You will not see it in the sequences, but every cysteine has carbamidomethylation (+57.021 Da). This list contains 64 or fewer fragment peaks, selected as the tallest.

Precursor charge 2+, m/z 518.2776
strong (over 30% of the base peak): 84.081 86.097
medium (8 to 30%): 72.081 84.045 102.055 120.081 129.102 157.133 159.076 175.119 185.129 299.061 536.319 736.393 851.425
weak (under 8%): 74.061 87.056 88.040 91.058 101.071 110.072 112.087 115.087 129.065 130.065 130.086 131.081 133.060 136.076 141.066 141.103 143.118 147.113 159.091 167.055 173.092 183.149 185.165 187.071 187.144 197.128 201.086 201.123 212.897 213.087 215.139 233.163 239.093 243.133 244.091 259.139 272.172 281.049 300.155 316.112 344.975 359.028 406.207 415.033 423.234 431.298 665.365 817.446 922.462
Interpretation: IADAIETFR (very strong, 98%)
Modifications: none; Elemental formula: C46H74N12O15; Precursor mass error: +1.0 ppm; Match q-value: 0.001; Source protein: Transketolase (HYPDE_26213, N0B9Y6); Residues: 223-231; Neutral mass: 1034.541 Da
Peaks accounted for: 74.061 [imm(T)], 84.045 [imm(E-H2O)], 86.097 [imm(L/I)], 88.040 [imm(D)], 102.055 [imm(E)], 112.087 [imm(R-NH3)], 120.081 [imm(F)], 157.133 [a2], 159.076 [AD-CO internal], 175.119 [y1], 185.129 [b2], 187.071 [AD internal], 215.139 [IE-CO internal], 243.133 [IE internal], 300.155 [b3], 406.207 [y3-NH3], 423.234 [y3], 665.365 [y5], 736.393 [y6], 851.425 [y7], 922.462 [y8]

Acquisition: In terms of species, the sample is from Hyphomicrobium sp. MC8b. Cell pellets lysed in LDS buffer with bead beating; short SDS-PAGE, single gel band in-gel trypsin digestion; nanoLC C18 90-min gradient on Q Exactive HF, Top20 data-dependent HCD, label-free quantification. Conditions of this sample: strain: MC8b; material: cells; medium: mineral minimal medium; time: exponential phase; genome: PRJEB40967. Protein digestion was performed with trypsin. The data come from Q Exactive HF.